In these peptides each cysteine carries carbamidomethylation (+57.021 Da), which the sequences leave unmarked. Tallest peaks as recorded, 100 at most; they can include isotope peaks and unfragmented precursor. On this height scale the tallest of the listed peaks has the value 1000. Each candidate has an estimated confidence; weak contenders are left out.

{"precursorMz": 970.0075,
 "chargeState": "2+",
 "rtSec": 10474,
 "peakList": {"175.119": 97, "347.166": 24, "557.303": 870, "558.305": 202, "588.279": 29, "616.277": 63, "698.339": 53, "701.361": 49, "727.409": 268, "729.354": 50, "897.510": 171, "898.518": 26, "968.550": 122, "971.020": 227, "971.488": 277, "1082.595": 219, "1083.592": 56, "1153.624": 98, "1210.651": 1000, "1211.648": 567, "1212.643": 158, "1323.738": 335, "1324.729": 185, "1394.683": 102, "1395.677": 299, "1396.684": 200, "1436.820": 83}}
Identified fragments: 175.119: y1+; 347.166: y3+; 557.303: y5+; 558.305: y5+ M+1; 588.279: a6+; 616.277: b6+; 701.361: a7+; 727.409: y7+; 729.354: b7+; 897.510: y9+; 898.518: y9+ M+1; 1082.595: y11+; 1083.592: y11+ M+1; 1153.624: y12+; 1210.651: y13+; 1211.648: y13+ M+1; 1212.643: y13+ M+2; 1323.738: y14+; 1436.820: y15+
Best candidate: VGEGCLIGANAGIGIPLGDR
Conf.: 99%
Molecular formula: C82H139N25O27S
Mass error: +0.6 ppm
Residues the ladder does not order: V1-C5, N10-A11, G12-I13, G14-I15, P16-L17, G18-D19

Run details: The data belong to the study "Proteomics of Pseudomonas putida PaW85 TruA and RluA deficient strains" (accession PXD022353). Sample origin: Pseudomonas putida KT2440. Sample details: strain: PaW85 (KT2440 isogenic); material: whole cells; genotype: rluA deletion; medium: M9 glucose + casamino acids; time: mid-log phase. The peptides result from digestion with trypsin. Mass spectrometer: LTQ Orbitrap XL.